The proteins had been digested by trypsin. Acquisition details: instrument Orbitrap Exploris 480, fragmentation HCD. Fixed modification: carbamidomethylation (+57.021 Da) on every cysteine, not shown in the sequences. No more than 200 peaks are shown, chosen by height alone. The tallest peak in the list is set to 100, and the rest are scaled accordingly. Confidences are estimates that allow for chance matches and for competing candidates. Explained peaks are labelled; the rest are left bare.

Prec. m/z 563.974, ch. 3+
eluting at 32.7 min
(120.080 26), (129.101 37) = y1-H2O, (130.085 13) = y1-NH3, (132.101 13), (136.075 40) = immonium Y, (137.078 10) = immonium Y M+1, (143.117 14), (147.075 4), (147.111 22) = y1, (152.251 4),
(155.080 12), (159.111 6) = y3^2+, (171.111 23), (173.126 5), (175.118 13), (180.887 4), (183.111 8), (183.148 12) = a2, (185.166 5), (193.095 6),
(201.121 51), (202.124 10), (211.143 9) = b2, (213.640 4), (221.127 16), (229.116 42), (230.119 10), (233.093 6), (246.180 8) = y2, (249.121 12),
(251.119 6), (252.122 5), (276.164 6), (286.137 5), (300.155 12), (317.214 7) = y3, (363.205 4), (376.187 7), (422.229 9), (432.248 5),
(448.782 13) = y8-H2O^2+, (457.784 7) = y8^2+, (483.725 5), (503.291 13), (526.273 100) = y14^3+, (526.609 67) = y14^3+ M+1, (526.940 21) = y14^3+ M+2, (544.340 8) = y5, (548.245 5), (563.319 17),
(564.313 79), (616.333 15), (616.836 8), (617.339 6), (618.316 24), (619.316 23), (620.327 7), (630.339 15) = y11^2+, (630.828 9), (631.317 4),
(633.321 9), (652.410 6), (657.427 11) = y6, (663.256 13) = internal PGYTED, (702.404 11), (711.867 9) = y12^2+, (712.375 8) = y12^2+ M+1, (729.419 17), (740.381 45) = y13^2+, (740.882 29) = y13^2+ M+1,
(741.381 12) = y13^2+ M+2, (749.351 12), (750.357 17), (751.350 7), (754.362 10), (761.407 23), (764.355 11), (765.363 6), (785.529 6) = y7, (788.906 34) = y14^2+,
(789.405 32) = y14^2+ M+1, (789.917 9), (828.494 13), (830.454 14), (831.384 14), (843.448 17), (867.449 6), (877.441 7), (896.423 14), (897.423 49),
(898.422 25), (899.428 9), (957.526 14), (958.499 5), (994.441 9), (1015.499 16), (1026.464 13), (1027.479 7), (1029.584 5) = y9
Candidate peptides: {"LPGYTEDEKINIAVK": 0.99}
Mods: none
Molecular formula: C76H124N18O25
Calculated monoisotopic mass: 1688.8985 Da
Backbone bonds with an ion: 12 of 14
Order taken from the database: T5-E6, N11-I12